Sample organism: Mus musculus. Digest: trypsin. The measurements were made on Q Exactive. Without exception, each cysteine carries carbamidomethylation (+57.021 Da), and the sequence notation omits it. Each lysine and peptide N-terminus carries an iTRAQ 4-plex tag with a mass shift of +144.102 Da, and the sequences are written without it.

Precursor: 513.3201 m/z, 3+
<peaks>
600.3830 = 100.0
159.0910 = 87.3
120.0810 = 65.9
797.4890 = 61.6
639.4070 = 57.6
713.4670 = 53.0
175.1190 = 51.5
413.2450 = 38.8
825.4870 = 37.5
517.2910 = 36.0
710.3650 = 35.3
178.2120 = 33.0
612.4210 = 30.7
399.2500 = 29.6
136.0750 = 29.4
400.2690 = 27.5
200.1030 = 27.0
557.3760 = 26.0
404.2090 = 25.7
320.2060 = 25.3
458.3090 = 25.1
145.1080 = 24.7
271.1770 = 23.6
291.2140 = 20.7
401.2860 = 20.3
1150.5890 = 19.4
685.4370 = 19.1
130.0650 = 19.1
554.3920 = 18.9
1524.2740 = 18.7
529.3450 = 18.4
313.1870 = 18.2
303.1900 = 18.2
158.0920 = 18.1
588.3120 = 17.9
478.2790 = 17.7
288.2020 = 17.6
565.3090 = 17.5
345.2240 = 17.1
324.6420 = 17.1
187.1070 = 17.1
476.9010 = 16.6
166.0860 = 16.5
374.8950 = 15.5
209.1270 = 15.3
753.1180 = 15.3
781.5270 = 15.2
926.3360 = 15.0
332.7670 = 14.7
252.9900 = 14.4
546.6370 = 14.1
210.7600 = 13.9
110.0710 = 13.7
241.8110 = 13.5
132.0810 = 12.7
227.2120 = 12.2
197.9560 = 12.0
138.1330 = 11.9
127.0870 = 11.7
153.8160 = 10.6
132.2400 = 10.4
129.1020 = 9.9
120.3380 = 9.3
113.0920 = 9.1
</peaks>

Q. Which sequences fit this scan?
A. RPALGWLAQLLR
Match confidence: very strong, 99%

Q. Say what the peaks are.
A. 145.1080 = tag ion | 158.0920 = y1-NH3 | 159.0910 = imm. W | 175.1190 = y1 | 271.1770 = y2-NH3 | 288.2020 = y2 | 313.1870 = int LAQ | 320.2060 = b5++ | 401.2860 = y3 | 413.2450 = b6++ | 529.3450 = y4 | 600.3830 = y5 | 639.4070 = b5 | 713.4670 = y6 | 797.4890 = a6 | 825.4870 = b6

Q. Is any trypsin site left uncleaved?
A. No.